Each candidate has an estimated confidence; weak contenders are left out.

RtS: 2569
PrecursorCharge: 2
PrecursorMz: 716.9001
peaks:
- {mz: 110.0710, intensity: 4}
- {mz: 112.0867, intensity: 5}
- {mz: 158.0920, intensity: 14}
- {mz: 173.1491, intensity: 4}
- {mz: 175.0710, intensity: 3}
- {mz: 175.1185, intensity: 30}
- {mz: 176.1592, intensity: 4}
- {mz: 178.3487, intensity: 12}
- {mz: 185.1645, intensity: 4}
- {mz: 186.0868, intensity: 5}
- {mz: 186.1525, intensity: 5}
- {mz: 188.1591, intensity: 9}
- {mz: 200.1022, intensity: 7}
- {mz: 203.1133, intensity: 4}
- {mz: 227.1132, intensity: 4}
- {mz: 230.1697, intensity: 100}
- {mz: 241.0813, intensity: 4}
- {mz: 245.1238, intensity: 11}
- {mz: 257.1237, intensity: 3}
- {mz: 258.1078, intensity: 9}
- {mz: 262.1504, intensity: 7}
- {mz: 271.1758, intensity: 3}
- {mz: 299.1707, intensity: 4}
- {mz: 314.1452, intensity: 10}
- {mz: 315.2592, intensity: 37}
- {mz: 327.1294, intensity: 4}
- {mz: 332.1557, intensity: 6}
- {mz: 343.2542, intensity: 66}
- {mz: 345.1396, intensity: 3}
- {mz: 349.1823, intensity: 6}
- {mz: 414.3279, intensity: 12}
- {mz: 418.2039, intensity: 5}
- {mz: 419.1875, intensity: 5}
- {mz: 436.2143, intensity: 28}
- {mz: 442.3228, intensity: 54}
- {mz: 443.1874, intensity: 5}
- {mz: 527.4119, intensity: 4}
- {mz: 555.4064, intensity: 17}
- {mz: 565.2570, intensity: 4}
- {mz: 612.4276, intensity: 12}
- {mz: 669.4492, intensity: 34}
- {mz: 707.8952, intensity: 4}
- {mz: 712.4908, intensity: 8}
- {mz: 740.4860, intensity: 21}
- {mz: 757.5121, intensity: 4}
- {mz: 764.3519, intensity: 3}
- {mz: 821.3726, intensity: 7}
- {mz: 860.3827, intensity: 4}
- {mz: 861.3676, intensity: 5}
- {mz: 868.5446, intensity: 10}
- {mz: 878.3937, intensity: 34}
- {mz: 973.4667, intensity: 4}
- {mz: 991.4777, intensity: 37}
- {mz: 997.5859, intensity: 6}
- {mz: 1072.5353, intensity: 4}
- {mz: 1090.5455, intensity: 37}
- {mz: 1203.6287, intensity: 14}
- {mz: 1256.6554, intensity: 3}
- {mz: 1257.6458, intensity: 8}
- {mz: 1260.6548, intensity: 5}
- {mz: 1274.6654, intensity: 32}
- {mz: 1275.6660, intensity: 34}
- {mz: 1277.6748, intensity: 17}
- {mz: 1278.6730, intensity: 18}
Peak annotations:
  175.1185 y(1)
  262.1504 y(2)
  349.1823 y(3)
  436.2143 y(4)
  565.2570 y(5)
  764.3519 y(7)
  821.3726 y(8)
  878.3937 y(9)
  991.4777 y(10)
  1090.5455 y(11)
  343.2542 b(1)
  442.3228 b(2)
  555.4064 b(3)
  612.4276 b(4)
  669.4492 b(5)
  740.4860 b(6)
  868.5446 b(7)
  997.5859 b(8)
  158.0920 y(1)-NH3
  245.1238 y(2)-NH3
  332.1557 y(3)-NH3
  418.2039 y(4)-H2O
  419.1875 y(4)-NH3
  860.3827 y(9)-H2O
  861.3676 y(9)-NH3
  973.4667 y(10)-H2O
  1072.5353 y(11)-H2O
  315.2592 a(1)
  414.3279 a(2)
  527.4119 a(3)
  712.4908 a(6)
  707.8952 parent-H2O++
  175.0710 internal SS
  186.0868 internal GGA
  200.1022 internal AQ
  257.1237 internal GAQ
  258.1078 internal QE
  299.1707 internal IGGA
  314.1452 internal GGAQ
  327.1294 internal QES-H2O
  345.1396 internal QES
  112.0867 imm(R-NH3)
  230.1697 whole tag
Call: (tmt)-LVIGGAQESSSR - almost certain, 99%
Modifications: a TMT 6/10/11-plex tag on the N-terminus | Molecular formula: C57[13C]4H106N17[15N]O21 | Calculated mass: 1431.7884 Da | Error: -2.0 ppm | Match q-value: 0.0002 | Source protein: Phostensin (Ppp1r18, Q8BQ30) | Order taken from the database: none

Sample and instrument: The study's record names Homo sapiens and Mus musculus. Recorded for this sample: material: patient-derived xenograft tumor; clinical group: ER-positive breast cancer; fraction: 05. enzyme=trypsin. Fragmentation was carried out by HCD, with LTQ Orbitrap as the instrument.